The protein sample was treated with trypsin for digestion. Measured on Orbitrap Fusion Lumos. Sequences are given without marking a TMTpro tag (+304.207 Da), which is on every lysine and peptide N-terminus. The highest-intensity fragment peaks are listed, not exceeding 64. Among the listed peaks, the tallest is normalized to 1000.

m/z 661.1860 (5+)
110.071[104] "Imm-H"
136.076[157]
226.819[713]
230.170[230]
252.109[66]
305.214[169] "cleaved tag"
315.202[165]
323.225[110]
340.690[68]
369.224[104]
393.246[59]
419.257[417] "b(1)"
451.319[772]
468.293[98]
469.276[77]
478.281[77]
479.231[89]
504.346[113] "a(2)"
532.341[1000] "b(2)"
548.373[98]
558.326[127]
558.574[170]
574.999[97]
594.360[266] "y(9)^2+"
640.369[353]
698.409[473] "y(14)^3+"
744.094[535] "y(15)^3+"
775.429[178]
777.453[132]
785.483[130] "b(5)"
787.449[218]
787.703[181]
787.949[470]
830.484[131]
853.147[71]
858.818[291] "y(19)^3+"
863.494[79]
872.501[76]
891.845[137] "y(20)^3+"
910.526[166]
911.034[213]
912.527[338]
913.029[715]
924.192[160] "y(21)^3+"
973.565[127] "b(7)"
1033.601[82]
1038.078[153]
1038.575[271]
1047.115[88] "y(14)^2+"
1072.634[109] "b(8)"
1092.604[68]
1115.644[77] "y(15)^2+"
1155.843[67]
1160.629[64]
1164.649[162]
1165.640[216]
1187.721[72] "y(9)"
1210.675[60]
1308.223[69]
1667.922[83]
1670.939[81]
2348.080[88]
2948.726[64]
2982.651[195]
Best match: NIPVGSTVHNVEMKPGKGGQLAR
Confidence: 90%
Next best: -
Mods: only the fixed ones; Mass error: +0.8 ppm; Intensity explained: 34%; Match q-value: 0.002; Stretches of unproven order: S6-T7, N10-K14, P15-R23